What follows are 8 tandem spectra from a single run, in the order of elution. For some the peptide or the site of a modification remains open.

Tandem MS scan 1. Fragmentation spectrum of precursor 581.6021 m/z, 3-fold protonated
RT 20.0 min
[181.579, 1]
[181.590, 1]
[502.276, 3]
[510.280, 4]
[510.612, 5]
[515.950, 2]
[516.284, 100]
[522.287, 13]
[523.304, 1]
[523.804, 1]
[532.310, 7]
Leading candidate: [+304.2071]-S[+79.9663]TS[+79.9663]VSNSERRR - long shot / [+304.2071]-S[+79.9663]T[+79.9663]SVSNSERRR - long shot / [+304.2071]-S[+79.9663]TSVSNS[+79.9663]ERRR - long shot / [+304.2071]-ST[+79.9663]S[+79.9663]VSNSERRR - long shot
The fragments leave the site open.
Peak annotations, assuming the first:
502.276  y(8)++

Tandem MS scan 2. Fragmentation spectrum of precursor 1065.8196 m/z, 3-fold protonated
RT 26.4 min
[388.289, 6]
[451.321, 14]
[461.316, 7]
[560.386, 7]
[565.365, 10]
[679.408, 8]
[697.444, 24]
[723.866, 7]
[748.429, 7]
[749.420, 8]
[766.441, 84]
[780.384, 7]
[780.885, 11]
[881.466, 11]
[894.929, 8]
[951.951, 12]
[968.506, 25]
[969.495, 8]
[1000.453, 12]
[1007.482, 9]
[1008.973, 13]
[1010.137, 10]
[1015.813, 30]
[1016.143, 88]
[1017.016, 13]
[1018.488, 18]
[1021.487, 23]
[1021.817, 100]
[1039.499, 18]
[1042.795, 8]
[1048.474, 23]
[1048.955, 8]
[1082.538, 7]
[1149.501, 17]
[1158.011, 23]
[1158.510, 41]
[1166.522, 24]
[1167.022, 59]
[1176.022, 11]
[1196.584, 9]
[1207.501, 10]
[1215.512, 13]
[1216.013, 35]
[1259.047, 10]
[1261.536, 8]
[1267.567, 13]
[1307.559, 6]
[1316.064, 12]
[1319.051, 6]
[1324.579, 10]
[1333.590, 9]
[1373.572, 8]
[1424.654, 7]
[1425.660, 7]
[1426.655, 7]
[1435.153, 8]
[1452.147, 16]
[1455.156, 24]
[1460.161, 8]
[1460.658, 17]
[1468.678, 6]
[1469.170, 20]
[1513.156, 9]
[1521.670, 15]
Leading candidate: [+304.2071]-RVHSNSS[+79.9663]NYNNNNNNNSDSNNK[+304.2071] - toss-up / [+304.2071]-RVHSNS[+79.9663]SNYNNNNNNNSDSNNK[+304.2071] - toss-up / [+304.2071]-RVHSNSSNY[+79.9663]NNNNNNNSDSNNK[+304.2071] - long shot
The fragments leave the site open.
Peak annotations, assuming the first:
451.321  y(1)
565.365  y(2)
679.408  y(3)
766.441  y(4)
881.466  y(5)
968.506  y(6)
1082.538  y(7)
1196.584  y(8)
461.316  b(1)
560.386  b(2)
697.444  b(3)
1158.011  b(17)++
1215.512  b(18)++
1316.064  b(20)++
748.429  y(4)-H2O
749.420  y(4)-NH3
780.384  b(11)-H3PO4++
1048.955  b(15)-NH3++
1166.522  b(18)-H3PO4++
780.885  b(11)-H3PO4++ iso1
1158.510  b(17)++ iso1
1167.022  b(18)-H3PO4++ iso1
1216.013  b(18)++ iso1

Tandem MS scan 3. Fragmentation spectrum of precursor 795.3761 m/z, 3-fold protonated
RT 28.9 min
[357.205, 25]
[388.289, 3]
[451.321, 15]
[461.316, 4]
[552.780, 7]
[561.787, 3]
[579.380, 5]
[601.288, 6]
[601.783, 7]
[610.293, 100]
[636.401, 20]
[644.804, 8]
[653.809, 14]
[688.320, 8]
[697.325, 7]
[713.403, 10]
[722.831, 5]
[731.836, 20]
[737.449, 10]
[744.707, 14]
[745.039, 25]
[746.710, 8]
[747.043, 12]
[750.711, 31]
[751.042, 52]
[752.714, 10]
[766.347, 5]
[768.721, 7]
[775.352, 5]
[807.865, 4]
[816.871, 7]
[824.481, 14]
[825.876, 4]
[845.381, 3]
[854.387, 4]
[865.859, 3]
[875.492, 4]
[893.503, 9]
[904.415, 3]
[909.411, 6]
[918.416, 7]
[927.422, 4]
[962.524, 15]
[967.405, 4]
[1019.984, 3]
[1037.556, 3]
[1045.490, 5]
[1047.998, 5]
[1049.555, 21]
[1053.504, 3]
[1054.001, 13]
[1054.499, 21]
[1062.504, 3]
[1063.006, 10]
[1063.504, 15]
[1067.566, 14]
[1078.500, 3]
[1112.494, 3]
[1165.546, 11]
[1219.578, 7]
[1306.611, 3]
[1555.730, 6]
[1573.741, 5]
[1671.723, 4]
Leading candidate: [+304.2071]-RHDNYNDSSS[+79.9663]STGQK[+304.2071] - very likely / [+304.2071]-RHDNYNDSS[+79.9663]SSTGQK[+304.2071] - long shot
The fragments leave the site open.
Peak annotations, assuming the first:
451.321  y(1)
579.380  y(2)
636.401  y(3)
737.449  y(4)
824.481  y(5)
1165.546  y(8)
1671.723  y(12)
461.316  b(1)
713.403  b(3)
357.205  b(3)++
552.780  b(6)++
1219.578  b(7)
610.293  b(7)++
1306.611  b(8)
653.809  b(8)++
697.325  b(9)++
967.405  b(14)++
893.503  y(6)-H3PO4
1067.566  y(8)-H3PO4
1573.741  y(12)-H3PO4
601.288  b(7)-H2O++
601.783  b(7)-NH3++
644.804  b(8)-H2O++
688.320  b(9)-H2O++
731.836  b(10)-H3PO4++
775.352  b(11)-H3PO4++
825.876  b(12)-H3PO4++
865.859  b(12)-H2O++
854.387  b(13)-H3PO4++
918.416  b(14)-H3PO4++

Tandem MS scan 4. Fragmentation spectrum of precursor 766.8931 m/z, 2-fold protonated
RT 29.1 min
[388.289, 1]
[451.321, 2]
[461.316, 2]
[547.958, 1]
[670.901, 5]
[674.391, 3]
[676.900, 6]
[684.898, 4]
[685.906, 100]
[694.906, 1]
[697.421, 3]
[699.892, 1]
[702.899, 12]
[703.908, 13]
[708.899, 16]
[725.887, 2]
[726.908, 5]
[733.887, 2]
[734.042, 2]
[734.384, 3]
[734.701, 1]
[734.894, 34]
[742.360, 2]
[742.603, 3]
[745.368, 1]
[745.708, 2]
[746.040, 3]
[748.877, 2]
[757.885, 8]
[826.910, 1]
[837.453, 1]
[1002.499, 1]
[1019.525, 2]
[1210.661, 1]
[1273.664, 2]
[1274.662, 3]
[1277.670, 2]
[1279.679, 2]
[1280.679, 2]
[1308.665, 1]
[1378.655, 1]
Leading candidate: [+304.2071]-RGSS[+79.9663]YM[+15.9949]K[+304.2071] - toss-up / [+304.2071]-RGS[+79.9663]SYM[+15.9949]K[+304.2071] - toss-up
The fragments leave the site open.
Peak annotations, assuming the first:
451.321  y(1)
461.316  b(1)
697.421  y(3)-CH4SO
674.391  b(4)-H3PO4
837.453  b(5)-H3PO4
734.894  parent-CH4SO++
757.885  parent-H2O++

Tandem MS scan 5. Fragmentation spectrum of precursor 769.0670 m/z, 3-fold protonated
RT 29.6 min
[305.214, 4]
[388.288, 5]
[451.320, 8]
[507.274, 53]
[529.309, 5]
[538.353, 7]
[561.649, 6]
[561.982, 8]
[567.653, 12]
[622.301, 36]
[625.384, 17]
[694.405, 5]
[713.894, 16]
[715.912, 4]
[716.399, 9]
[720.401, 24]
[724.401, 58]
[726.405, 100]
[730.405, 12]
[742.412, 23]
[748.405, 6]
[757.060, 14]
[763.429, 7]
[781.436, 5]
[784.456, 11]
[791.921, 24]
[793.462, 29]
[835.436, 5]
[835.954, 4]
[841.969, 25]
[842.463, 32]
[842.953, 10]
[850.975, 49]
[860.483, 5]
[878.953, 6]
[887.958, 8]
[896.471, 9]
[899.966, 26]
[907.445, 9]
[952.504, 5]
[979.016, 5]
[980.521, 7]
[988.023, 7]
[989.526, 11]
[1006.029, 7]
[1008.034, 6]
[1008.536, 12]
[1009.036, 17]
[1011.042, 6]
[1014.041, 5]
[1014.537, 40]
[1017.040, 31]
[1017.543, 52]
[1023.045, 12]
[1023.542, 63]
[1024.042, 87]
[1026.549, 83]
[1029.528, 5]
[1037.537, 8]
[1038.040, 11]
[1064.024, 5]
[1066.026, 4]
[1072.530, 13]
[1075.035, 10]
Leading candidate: [+304.2071]-SDDRESK[+304.2071]SS[+79.9663]SSK[+304.2071] - toss-up / [+304.2071]-SDDRESK[+304.2071]S[+79.9663]SSSK[+304.2071] - toss-up
The fragments leave the site open.
Peak annotations, assuming the first:
451.320  y(1)
538.353  y(2)
625.384  y(3)
899.966  y(10)++
507.274  b(2)
622.301  b(3)
907.445  b(5)
713.894  b(7)++
694.405  y(4)-H3PO4
781.436  y(5)-H3PO4
793.462  y(9)-H3PO4++
850.975  y(10)-H3PO4++
748.405  b(8)-H2O++
791.921  b(9)-H3PO4++
835.436  b(10)-H3PO4++
878.953  b(11)-H3PO4++
305.214  intact tag

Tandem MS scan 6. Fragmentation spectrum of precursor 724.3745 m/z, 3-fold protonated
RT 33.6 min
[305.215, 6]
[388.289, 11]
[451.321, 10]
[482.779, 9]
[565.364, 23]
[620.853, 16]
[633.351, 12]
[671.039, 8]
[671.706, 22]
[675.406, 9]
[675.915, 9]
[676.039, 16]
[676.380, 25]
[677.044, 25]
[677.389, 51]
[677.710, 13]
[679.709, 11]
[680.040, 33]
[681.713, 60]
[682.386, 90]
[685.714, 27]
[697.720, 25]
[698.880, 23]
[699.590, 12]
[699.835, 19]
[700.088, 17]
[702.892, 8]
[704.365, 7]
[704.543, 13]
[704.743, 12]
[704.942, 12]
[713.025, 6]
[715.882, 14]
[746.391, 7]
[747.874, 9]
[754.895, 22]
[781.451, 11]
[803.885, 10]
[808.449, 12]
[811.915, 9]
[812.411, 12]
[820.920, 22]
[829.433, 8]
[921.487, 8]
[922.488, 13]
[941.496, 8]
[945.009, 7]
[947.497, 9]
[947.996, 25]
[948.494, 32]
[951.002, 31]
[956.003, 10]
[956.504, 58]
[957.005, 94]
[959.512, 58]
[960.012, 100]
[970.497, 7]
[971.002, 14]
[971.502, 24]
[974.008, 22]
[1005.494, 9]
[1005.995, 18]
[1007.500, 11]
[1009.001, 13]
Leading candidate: [+304.2071]-TRDSS[+79.9663]YIRNENK[+304.2071] - likely / [+304.2071]-TRDS[+79.9663]SYIRNENK[+304.2071] - long shot
The fragments leave the site open.
Peak annotations, assuming the first:
451.321  y(1)
565.364  y(2)
808.449  y(4)
482.779  y(5)++
620.853  y(7)++
747.874  y(9)++
677.389  b(3)
803.885  b(10)++
698.880  y(9)-H3PO4++
633.351  b(8)-H3PO4++
754.895  b(10)-H3PO4++
811.915  b(11)-H3PO4++
305.215  intact tag
812.411  b(11)-H3PO4++ iso1

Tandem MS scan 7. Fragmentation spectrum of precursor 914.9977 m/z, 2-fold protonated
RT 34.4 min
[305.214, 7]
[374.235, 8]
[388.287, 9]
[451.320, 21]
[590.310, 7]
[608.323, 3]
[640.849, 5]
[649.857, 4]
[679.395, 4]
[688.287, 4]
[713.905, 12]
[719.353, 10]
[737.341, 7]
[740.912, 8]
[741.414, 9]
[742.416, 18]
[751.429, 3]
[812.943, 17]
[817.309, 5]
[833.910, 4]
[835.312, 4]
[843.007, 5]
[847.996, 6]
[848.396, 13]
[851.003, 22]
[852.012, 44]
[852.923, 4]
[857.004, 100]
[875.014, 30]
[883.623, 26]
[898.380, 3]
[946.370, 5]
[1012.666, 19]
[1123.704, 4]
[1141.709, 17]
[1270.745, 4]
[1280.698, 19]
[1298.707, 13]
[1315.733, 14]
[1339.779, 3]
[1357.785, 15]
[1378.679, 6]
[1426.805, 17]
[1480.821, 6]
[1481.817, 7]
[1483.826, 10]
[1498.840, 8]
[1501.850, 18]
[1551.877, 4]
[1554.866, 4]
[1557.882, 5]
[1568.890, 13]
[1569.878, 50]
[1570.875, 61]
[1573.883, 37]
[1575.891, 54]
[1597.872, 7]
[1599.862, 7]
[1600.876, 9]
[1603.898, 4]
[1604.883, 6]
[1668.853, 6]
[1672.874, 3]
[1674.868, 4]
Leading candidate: [+304.2071]-S[+79.9663]SEEEK[+304.2071]K[+304.2071] - near certain
Peak annotations:
451.320  y(1)
883.623  y(2)
1012.666  y(3)
1141.709  y(4)
1270.745  y(5)
1357.785  y(6)
679.395  y(6)++
688.287  b(3)
946.370  b(5)
1378.679  b(6)
1123.704  y(4)-H2O
1339.779  y(6)-H2O
590.310  b(3)-H3PO4
719.353  b(4)-H3PO4
848.396  b(5)-H3PO4
1280.698  b(6)-H3PO4
640.849  b(6)-H3PO4++
305.214  intact tag

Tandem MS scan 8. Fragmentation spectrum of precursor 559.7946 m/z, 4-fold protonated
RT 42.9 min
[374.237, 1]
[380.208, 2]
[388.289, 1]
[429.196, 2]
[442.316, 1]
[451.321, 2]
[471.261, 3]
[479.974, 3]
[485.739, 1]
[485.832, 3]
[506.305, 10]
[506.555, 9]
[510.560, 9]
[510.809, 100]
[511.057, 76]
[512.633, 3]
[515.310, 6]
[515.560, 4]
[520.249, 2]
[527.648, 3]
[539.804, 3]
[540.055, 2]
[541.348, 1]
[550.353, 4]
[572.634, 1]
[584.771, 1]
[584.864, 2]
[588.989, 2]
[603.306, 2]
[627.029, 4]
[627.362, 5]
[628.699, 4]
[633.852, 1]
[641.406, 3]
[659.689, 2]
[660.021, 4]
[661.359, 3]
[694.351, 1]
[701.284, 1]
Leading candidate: [+304.2071]-S[+79.9663]NDRLS[+79.9663]ESK[+304.2071]K[+304.2071] - very likely
Peak annotations:
451.321  y(1)
442.316  y(2)++
485.832  y(3)++
550.353  y(4)++
633.852  y(5)++
512.633  y(7)+++
588.989  y(9)+++
701.284  b(3)
429.196  b(4)++
485.739  b(5)++
541.348  y(4)-H2O++
584.864  y(5)-H3PO4++
641.406  y(6)-H3PO4++
603.306  b(3)-H3PO4
380.208  b(4)-H3PO4++
520.249  b(6)-H3PO4++
584.771  b(7)-H3PO4++

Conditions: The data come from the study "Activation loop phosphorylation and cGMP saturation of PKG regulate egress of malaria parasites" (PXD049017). Source organism: Plasmodium falciparum 3D7. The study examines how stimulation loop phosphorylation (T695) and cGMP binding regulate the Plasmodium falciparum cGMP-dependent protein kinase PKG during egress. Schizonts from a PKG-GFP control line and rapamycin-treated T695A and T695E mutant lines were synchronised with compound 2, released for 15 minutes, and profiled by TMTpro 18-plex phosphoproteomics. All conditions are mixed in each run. Experimental condition: strain: 3D7; material: schizonts; treatment: compound 2 for 2 h then washout for 15 min; extract: phosphopeptides (SMOAC TiO2 and Fe-NTA), high pH reversed-phase fraction; tmt mix: PKG-GFP control, pkg T695A and pkg T695E lines (rapamycin treated), 3 biological x 2 technical replicates; fraction: 4. The protein sample was treated with trypsin for digestion. These are CID spectra acquired on Orbitrap Eclipse.